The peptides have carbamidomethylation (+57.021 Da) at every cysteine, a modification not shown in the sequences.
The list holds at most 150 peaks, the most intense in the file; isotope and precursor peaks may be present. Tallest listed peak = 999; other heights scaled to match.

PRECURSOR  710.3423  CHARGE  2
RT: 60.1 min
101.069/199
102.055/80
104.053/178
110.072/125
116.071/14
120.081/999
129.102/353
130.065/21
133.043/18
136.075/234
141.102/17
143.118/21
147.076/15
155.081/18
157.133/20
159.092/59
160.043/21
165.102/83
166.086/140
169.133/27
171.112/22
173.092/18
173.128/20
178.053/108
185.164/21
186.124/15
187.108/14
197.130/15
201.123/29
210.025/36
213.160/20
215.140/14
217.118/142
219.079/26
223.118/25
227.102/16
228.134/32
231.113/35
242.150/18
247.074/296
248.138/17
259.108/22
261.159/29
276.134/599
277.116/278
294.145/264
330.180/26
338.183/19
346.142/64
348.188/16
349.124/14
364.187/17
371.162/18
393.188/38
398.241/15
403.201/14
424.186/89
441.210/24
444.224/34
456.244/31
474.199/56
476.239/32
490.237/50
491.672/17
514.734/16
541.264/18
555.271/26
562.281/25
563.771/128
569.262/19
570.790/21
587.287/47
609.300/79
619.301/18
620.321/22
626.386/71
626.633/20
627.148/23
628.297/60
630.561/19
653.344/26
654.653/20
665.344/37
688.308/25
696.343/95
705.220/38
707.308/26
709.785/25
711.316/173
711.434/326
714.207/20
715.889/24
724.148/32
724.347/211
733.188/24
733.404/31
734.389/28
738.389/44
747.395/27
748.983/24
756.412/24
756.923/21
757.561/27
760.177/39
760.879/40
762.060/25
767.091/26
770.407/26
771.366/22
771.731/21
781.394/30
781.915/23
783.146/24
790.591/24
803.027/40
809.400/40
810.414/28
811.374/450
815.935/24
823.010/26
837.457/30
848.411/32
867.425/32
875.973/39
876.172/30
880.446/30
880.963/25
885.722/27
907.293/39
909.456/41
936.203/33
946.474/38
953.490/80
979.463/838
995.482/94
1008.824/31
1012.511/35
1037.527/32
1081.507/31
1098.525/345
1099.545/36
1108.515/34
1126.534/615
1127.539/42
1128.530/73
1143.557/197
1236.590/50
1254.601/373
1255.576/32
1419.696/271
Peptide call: MDVQLHSPAFQF (99%)
Modified residues: none
Molecular formula: C65H94N16O18S
Mass error: +3.4 ppm
Matched intensity: 56%
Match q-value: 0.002
Protein match: Clusterin (Clu, Q06890)
Location: 257-268
Measured neutral mass: 1418.670 Da
Order not shown by the fragments: M1-D2, P8-A9
Fragment ions:
Imm-F: 120.081
b9: 979.463
b10: 1126.534
y2-H2O: 276.134
b7: 811.374
b11: 1254.601
b2: 247.074
y2-NH3: 277.116
y2: 294.145
b6: 724.347
Imm-Q: 101.069
Imm-M: 104.053
y1: 166.086
b10^2: 563.771
Imm-H: 110.072
y6: 696.343
y3-NH3: 424.186
y5: 609.300
b3: 346.142
b4: 474.199
b9^2: 490.237
b11-H2O: 1236.590
b5: 587.287
b10+i: 1127.539
int. HSPA: 393.188
y8: 946.474
b10-H2O: 1108.515
int. PAFQ: 444.224
int. VQ: 228.134
int. DVQL: 456.244
a2: 219.079
b6-NH3: 707.308
y3: 441.210
int. LHS: 338.183
int. QL: 242.150

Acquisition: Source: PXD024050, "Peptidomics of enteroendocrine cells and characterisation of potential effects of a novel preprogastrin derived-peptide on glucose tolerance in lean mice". organism=Mus musculus. Data were acquired on peptides that had not been treated with a protease. The experiment used Q Exactive as its mass spectrometer.